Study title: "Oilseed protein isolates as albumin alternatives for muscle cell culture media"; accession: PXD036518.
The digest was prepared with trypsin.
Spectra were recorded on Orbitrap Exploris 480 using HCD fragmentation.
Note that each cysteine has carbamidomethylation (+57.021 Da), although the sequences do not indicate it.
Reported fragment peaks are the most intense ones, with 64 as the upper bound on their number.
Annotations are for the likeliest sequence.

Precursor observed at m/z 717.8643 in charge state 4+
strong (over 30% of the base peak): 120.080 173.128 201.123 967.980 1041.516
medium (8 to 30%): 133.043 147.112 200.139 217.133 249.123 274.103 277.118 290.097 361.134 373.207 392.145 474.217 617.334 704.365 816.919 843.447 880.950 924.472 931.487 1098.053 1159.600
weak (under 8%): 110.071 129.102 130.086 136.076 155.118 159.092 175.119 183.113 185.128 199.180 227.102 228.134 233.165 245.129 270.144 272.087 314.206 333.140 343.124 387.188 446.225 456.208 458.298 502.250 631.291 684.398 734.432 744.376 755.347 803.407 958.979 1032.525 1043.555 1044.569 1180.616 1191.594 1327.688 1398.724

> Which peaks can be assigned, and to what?
147.112,y1
373.207,y3
502.250,y4
631.291,y5
744.376,y6
843.447,y7
1043.555,y9
1180.616,y10
1327.688,y11
1398.724,y12
816.919,y14++
880.950,y16++
924.472,y17++
967.980,y18++
1041.516,y19++
1098.053,y20++
201.123,b2
314.206,b3
129.102,y1-H2O
130.086,y1-NH3
958.979,y18-H2O++
183.113,b2-H2O
173.128,a2
185.128,int(AL)
227.102,int(EP)
272.087,int(SSD-H2O)
274.103,int(SDA)
290.097,int(SSD)
361.134,int(SSDA)
387.188,int(SDAL)
110.071,imm. H
120.080,imm. F

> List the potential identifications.
SLLSSDALFSSGAPHAFHSIVLEEPEK
Confidence: near certain, 99%